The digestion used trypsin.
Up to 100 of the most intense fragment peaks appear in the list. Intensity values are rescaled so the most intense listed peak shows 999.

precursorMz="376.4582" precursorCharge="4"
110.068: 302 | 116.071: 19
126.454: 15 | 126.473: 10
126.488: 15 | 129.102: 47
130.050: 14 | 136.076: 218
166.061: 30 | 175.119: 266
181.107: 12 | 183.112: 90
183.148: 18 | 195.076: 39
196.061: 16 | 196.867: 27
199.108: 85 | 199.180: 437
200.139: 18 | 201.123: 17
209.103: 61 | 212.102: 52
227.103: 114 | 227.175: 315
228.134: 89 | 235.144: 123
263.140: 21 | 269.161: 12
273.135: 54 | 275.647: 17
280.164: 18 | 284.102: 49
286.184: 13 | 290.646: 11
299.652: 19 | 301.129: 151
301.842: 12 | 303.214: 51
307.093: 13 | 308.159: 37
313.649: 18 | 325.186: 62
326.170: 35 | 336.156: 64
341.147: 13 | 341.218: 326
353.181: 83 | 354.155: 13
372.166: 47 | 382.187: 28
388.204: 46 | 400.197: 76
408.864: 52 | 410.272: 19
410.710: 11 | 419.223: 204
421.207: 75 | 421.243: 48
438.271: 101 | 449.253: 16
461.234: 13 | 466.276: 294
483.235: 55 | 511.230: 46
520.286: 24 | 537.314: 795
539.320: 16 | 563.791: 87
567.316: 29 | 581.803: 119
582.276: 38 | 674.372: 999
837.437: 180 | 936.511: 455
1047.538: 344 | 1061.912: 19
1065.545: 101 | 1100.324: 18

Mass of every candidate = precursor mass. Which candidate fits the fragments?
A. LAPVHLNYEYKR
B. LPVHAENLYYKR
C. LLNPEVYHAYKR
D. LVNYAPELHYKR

C, namely LLNPEVYHAYKR. Looking at matched b and y ions, we get 4 for A, 3 for B, 16 for C and 3 for D.

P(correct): 99%
Fragment ions:
136.076 → Imm-Y
175.119 → y1
181.107 → internal HA-CO
199.108 → internal PE-CO
199.180 → a2
200.139 → internal LN-CO
209.103 → internal HA
212.102 → internal NP
227.103 → internal PE
227.175 → b2
228.134 → internal LN
235.144 → internal VY-CO
263.140 → internal VY
269.161 → y4 2+
273.135 → internal YH-CO
286.184 → y2-NH3
301.129 → internal YH
303.214 → y2
308.159 → internal PEV-H2O
325.186 → internal LNP
326.170 → internal PEV
341.147 → internal NPE
341.218 → b3
372.166 → internal YHA
388.204 → y9 3+
400.197 → internal VYH
410.272 → a4
410.710 → y6-NH3 2+
419.223 → y6 2+
421.243 → b4-NH3
438.271 → b4
449.253 → y3-NH3
466.276 → y3
520.286 → y4-NH3
537.314 → y4
539.320 → a5
567.316 → b5
581.803 → y9 2+
674.372 → y5
837.437 → y6
936.511 → y7
1047.538 → y8-H2O
1065.545 → y8